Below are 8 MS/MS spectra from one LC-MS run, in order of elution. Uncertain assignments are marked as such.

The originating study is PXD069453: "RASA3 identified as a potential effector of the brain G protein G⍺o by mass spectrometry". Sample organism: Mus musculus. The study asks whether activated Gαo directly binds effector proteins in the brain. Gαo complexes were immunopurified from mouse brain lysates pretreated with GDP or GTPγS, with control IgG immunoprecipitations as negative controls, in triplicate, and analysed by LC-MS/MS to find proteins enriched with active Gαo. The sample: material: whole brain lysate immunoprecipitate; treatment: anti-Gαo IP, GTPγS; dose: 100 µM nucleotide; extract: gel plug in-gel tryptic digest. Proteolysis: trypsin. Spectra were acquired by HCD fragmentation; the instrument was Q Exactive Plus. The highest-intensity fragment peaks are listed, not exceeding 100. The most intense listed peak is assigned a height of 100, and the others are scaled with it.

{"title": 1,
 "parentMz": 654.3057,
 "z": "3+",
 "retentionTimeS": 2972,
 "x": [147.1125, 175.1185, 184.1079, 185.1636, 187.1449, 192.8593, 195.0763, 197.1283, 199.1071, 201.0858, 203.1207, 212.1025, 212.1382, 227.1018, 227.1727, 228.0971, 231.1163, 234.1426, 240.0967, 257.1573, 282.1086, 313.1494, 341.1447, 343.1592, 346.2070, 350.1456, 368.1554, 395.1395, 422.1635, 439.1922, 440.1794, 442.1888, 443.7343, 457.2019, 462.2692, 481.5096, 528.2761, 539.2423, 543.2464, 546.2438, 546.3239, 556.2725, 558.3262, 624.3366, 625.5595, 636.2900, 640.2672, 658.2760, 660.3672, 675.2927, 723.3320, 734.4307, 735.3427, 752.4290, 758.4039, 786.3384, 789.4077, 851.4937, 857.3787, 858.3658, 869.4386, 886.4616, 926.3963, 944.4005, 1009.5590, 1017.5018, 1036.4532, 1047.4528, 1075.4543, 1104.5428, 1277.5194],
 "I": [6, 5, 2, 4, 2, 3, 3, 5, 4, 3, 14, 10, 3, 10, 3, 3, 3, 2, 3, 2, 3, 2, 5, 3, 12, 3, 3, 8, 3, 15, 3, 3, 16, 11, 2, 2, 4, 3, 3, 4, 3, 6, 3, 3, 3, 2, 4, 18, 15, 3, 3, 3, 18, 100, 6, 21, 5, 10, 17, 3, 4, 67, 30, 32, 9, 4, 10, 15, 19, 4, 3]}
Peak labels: y1 +K = 147.1125; y3 +AQ = 346.2070; y5 +TV = 546.3239; y6 +N = 660.3672; y7 +E = 789.4077; y8 +P = 886.4616; y8^2+ = 443.7343; y9 +M = 1017.5018; y10 +S = 1104.5428; b4 = 543.2464; b5 +D = 658.2760; b6 +Q = 786.3384; b7 +A = 857.3787; b8 +S = 944.4005; b9 +M = 1075.4543; y8-NH3 = 869.4386; b5-H2O = 640.2672; b8-H2O = 926.3963; a9 = 1047.4528; internal PE-CO = 199.1071; internal PE = 227.1018; internal PEN = 341.1447
Peptide candidates:
#1 (ac)-ERNTDQASMPENTVAQK [0.80]

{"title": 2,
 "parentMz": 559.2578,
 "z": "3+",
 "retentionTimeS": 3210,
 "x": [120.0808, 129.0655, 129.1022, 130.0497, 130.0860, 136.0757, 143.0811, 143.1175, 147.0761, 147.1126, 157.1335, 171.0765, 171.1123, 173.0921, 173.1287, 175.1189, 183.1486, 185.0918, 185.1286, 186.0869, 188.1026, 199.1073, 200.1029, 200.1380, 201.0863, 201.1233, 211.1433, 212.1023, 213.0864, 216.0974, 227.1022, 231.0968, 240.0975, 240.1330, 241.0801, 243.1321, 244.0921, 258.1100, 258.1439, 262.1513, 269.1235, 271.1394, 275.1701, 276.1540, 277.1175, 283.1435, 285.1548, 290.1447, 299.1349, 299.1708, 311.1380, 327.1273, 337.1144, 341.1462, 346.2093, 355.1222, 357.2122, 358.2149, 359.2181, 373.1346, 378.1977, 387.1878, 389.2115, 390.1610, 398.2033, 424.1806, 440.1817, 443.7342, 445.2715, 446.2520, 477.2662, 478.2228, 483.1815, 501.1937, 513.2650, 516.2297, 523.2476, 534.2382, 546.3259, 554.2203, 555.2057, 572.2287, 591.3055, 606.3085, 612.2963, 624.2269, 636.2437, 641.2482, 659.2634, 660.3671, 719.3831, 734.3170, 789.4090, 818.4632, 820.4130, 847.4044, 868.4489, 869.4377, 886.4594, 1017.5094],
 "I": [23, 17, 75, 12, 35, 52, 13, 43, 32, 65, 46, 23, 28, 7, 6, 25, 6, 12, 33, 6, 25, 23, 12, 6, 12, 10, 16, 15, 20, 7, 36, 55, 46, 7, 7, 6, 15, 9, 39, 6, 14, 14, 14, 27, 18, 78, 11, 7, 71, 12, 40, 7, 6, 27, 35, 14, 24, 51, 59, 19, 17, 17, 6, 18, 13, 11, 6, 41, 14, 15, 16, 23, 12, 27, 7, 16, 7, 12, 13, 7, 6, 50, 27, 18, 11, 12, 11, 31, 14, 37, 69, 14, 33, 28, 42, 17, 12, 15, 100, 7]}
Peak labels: y1 +K = 147.1126; y2 +Q = 275.1701; y3 +A = 346.2093; y4 +V = 445.2715; y5 +T = 546.3259; y6 +N = 660.3671; y7 +E = 789.4090; y8 +P = 886.4594; y8^2+ = 443.7342; y9 +M = 1017.5094; b2 +(ac)-NT = 258.1100; b3 +D = 373.1346; b4 +Q = 501.1937; b5 +A = 572.2287; b6 +S = 659.2634; y1-H2O = 129.1022; y1-NH3 = 130.0860; y2-NH3 = 258.1439; y8-H2O = 868.4489; y8-NH3 = 869.4377; b2-H2O = 240.0975; b2-NH3 = 241.0801; b3-H2O = 355.1222; b4-H2O = 483.1815; b5-H2O = 554.2203; b5-NH3 = 555.2057; b6-H2O = 641.2482; a1 = 129.0655; internal VAQ = 299.1708; internal PEN = 341.1462; internal PENTVA = 612.2963
Peptide candidates:
#1 (ac)-NTDQASMPENTVAQK [0.85]
Protein: Myosin-10 (Myh10, Q61879)

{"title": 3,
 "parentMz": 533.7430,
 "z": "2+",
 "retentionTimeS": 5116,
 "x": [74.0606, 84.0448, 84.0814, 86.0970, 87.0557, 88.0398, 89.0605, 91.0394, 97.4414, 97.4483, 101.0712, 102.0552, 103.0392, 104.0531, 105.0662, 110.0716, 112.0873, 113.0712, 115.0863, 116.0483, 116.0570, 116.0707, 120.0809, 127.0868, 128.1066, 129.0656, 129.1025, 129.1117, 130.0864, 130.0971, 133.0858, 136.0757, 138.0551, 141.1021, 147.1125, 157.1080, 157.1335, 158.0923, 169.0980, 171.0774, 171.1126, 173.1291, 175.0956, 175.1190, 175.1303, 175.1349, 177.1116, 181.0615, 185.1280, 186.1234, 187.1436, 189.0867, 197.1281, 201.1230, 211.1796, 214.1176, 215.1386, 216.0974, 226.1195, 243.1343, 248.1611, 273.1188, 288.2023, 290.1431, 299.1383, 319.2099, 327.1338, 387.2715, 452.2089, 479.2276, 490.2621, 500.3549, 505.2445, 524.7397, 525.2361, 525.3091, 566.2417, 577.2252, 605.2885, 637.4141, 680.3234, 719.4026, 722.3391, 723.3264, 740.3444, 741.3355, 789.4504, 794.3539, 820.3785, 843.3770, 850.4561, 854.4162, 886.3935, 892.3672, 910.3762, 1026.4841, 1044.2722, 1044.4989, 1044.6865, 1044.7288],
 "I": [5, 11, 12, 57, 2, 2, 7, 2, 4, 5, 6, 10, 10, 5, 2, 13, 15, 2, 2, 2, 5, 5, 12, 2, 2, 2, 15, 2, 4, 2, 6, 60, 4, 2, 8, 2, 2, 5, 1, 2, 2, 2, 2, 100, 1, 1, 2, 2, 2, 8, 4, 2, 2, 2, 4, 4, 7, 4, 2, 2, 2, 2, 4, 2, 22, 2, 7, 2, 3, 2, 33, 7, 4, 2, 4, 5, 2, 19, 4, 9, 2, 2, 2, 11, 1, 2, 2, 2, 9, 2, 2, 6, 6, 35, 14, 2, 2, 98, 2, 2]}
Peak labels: y1 +R = 175.1190; y2 +D = 290.1431; y4 +SL = 490.2621; y6 +LD(na) = 740.3444; y7^2+ +Y = 452.2089; b2 +YY = 327.1338; b4 +LD(na) = 577.2252; b7 +SLD = 892.3672; y1-H2O = 157.1080; y1-NH3 = 158.0923; y2-NH3 = 273.1188; y6-H2O = 722.3391; y6-NH3 = 723.3264; y7-NH3 = 886.3935; a2 = 299.1383; prec-H2O^2+ = 524.7397; prec-NH3^2+ = 525.2361; internal SL-CO = 173.1291; internal SL = 201.1230; imm(L/I) = 86.0970; imm(D) = 88.0398; imm(R-NH3) = 112.0873; imm(R) = 129.1117; imm(Y) = 136.0757
Peptide candidates:
#1 YYLDSLDR and a sodium ion in place of a proton (+21.982 Da), position not fixed by the fragments [0.90]
Protein: Guanine nucleotide-binding protein G(o) subunit alpha (Gnao1, P18872)

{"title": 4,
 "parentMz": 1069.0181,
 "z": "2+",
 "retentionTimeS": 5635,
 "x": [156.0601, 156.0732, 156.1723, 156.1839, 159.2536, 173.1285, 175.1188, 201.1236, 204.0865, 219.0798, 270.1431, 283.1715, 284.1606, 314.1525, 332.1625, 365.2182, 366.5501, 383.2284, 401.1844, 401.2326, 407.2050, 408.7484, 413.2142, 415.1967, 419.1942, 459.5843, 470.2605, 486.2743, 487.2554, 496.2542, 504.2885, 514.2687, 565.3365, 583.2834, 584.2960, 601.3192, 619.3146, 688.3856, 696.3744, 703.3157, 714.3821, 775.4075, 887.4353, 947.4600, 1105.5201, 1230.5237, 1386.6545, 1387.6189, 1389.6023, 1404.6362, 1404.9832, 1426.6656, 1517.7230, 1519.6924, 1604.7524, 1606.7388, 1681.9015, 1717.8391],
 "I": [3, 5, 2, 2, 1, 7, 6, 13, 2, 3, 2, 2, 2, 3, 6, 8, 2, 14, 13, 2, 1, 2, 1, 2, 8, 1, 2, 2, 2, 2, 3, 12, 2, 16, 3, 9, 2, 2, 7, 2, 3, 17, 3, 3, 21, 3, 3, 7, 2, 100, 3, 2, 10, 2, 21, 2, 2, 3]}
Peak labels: y1 +R = 175.1188; y5 = 504.2885; y8 +SSP = 775.4075; y10 +GD = 947.4600; y12 +GT = 1105.5201; y15 +PSD = 1404.6362; y16 +L = 1517.7230; y17 +S = 1604.7524; y18 +L = 1717.8391; b2 +TV = 201.1236; b3 +M = 332.1625; b4 +S = 419.1942; b6 +LS = 619.3146; y5-H2O = 486.2743; y15-NH3 = 1387.6189; b3-H2O = 314.1525; b4-H2O = 401.1844; b5-H2O = 514.2687; b7-H2O = 714.3821; a2 = 173.1285; internal MS = 219.0798
Peptide candidates:
#1 TVMSLSLPSDGTGDSSPGSGKR selected as M+1 [0.99]
Protein: G protein-regulated inducer of neurite outgrowth 3 (Gprin3, Q8BWS5)

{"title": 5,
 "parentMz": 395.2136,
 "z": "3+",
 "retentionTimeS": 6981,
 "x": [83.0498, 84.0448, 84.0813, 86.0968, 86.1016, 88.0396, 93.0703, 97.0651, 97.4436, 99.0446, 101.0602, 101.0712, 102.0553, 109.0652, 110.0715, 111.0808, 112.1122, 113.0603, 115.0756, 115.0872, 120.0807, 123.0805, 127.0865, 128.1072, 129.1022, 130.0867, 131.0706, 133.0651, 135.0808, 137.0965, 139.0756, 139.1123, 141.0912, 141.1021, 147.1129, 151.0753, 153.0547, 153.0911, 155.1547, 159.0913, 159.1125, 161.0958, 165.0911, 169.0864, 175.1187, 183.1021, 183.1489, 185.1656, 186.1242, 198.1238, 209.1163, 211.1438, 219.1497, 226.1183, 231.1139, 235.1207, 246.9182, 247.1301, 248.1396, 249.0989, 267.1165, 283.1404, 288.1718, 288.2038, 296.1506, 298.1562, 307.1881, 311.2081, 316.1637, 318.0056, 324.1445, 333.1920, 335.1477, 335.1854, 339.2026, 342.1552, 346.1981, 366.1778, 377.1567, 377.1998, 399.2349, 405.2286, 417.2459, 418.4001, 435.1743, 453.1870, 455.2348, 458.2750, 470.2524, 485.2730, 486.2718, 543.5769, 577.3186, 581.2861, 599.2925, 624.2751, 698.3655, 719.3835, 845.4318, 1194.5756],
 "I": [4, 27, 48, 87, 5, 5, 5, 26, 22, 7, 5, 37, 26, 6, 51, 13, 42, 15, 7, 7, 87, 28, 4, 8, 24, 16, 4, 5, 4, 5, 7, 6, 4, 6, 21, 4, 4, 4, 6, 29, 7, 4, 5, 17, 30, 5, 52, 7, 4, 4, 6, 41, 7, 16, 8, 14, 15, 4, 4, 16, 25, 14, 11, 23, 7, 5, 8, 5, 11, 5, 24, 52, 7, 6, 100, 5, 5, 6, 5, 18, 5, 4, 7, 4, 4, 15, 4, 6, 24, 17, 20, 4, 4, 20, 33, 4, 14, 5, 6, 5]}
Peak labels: y1 +K = 147.1129; y2 +W = 333.1920; y3 +H = 470.2524; y4 +E = 599.2925; y5 +V = 698.3655; y6 +F = 845.4318; b2 +(+26)-LA = 211.1438; b3 +Q = 339.2026; b4 +F = 486.2718; y1-H2O = 129.1022; y1-NH3 = 130.0867; y2-NH3 = 316.1637; y4-H2O = 581.2861; a1 = 112.1122; a2 = 183.1489; a3 = 311.2081; a4 = 458.2750; internal HW-CO = 296.1506; internal HW = 324.1445; internal VEH = 366.1778; internal EHW = 453.1870; imm(E-H2O) = 84.0448; imm(K-NH3) = 84.0813; imm(L/I) = 86.0968; imm(Q) = 101.0712; imm(E) = 102.0553; imm(H) = 110.0715; imm(F) = 120.0807; imm(W) = 159.0913
Peptide candidates:
#1 (+26)-LAQFVEHWK [0.90]
Protein: Spectrin alpha chain, non-erythrocytic 1 (Sptan1, P16546)

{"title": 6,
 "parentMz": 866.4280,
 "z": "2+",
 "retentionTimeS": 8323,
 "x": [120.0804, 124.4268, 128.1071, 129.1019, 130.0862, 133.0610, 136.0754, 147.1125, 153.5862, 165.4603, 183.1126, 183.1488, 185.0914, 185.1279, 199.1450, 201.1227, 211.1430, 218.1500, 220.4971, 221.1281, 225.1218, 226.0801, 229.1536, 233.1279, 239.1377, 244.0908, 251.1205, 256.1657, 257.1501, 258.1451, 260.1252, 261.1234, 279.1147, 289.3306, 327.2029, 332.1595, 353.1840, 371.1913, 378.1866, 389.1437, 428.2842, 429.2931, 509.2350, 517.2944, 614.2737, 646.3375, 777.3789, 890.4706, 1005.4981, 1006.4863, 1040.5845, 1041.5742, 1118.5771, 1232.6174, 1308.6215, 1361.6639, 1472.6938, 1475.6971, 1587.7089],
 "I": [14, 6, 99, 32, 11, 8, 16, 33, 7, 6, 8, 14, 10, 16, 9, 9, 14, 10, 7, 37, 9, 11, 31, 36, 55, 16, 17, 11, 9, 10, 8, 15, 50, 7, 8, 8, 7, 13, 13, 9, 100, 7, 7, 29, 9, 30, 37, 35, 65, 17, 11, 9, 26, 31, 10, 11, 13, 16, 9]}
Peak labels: y1 +K = 147.1125; y4 +QLE = 517.2944; y5 +E = 646.3375; y6 +M = 777.3789; y7 +L = 890.4706; y8 +D = 1005.4981; y9 +L = 1118.5771; y10 +N = 1232.6174; y11 +E = 1361.6639; y12 +N = 1475.6971; b2 +(ac)-LT = 257.1501; b3 +N = 371.1913; b5 +EN = 614.2737; y1-H2O = 129.1019; y1-NH3 = 130.0862; y2-H2O = 258.1451; b2-H2O = 239.1377; b3-H2O = 353.1840; a1 = 128.1071; a2 = 229.1536; internal NE-H2O = 226.0801; internal NE = 244.0908
Peptide candidates:
#1 (ac)-LTNENLDLMEQLEK [0.85]
Protein: Unconventional myosin-Va (Myo5a, D3Z4J3)

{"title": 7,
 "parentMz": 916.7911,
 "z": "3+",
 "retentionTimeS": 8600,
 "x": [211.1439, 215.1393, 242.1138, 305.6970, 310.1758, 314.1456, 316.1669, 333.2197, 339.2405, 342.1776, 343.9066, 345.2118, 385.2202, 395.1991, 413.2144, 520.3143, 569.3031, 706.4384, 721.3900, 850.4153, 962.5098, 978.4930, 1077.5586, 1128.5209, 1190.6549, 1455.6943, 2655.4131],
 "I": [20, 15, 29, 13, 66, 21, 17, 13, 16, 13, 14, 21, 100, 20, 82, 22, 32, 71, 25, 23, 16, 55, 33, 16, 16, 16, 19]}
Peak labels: y2 +KY = 310.1758; y4 +PI = 520.3143; y7 +GGS = 721.3900; y9 +QE = 978.4930; y10 +V = 1077.5586; y11 +L = 1190.6549; b5 = 314.1456; b6 +V = 413.2144; b6-H2O = 395.1991; a6 = 385.2202; internal PI = 211.1439; internal TL = 215.1393; internal GSP = 242.1138; internal PAF = 316.1669; internal PIK = 339.2405
Peptide candidates:
#1 AGGAGVPAFYTSTGYGTLVQEGGSPIKY [0.90]
Protein: Succinyl-CoA:3-ketoacid coenzyme A transferase 1, mitochondrial (Oxct1, Q9D0K2)
Termini: one end was not made by the enzyme

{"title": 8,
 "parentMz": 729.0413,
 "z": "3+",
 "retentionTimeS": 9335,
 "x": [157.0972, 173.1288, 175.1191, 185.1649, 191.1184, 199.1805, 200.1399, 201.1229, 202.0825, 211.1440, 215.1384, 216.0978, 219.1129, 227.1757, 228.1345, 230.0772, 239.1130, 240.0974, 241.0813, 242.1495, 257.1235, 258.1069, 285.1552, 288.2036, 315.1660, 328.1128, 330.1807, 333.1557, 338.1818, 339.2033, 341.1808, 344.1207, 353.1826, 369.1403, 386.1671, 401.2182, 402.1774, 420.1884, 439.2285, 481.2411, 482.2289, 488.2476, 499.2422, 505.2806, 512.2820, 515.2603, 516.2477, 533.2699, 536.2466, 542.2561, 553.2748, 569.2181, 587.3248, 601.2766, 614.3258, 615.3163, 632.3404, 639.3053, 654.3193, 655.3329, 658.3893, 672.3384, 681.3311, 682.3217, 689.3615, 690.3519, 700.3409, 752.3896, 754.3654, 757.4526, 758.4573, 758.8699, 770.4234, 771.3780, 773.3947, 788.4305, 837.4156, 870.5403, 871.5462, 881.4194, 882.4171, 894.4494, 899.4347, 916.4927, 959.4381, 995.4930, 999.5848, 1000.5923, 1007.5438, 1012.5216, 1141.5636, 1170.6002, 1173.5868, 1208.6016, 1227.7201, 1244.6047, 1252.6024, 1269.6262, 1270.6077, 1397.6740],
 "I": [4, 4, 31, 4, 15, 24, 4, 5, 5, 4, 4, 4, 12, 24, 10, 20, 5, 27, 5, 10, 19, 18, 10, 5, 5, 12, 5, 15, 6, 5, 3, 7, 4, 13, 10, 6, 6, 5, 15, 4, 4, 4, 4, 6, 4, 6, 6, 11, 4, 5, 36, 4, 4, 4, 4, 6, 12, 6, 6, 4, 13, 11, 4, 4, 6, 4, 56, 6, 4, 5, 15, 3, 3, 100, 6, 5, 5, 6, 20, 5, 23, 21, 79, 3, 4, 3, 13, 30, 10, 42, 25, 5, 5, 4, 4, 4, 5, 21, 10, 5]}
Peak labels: y1 +R = 175.1191; y2 +Y = 338.1818; y3 +T = 439.2285; y4 +N = 553.2748; y5 +F = 700.3409; y6 +A = 771.3780; y7 +Q = 899.4347; y8 +L = 1012.5216; y9 +Q(deam) = 1141.5636; y10 +Q = 1269.6262; y11 +Q = 1397.6740; b2 +FA = 219.1129; b3 +N = 333.1557; b4 +S = 420.1884; b5 +L = 533.2699; b6 +V = 632.3404; b7 +G = 689.3615; b8 +V = 788.4305; b9 +Q = 916.4927; b11 +QQ(deam) = 1173.5868; y4-NH3 = 536.2466; y7-H2O = 881.4194; y7-NH3 = 882.4171; y8-NH3 = 995.4930; y10-NH3 = 1252.6024; b4-H2O = 402.1774; b5-H2O = 515.2603; b5-NH3 = 516.2477; b6-H2O = 614.3258; b6-NH3 = 615.3163; b7-NH3 = 672.3384; b8-H2O = 770.4234; a2 = 191.1184; a5 = 505.2806; internal VG = 157.0972; internal SL-CO = 173.1288; internal VQ-CO = 200.1399; internal SL = 201.1229; internal NS = 202.0825; internal NT = 216.0978; internal VQ = 228.1345; internal LQ = 242.1495; internal QQ = 257.1235; internal QQ(deam) = 258.1069; internal GVQ = 285.1552; internal NSL = 315.1660; internal QQQ(deam) = 386.1671
Peptide candidates:
#1 FANSLVGVQQQ(deam)LQAFNTYR [0.98]
Protein: Spectrin beta chain, non-erythrocytic 1 (Sptbn1, Q62261)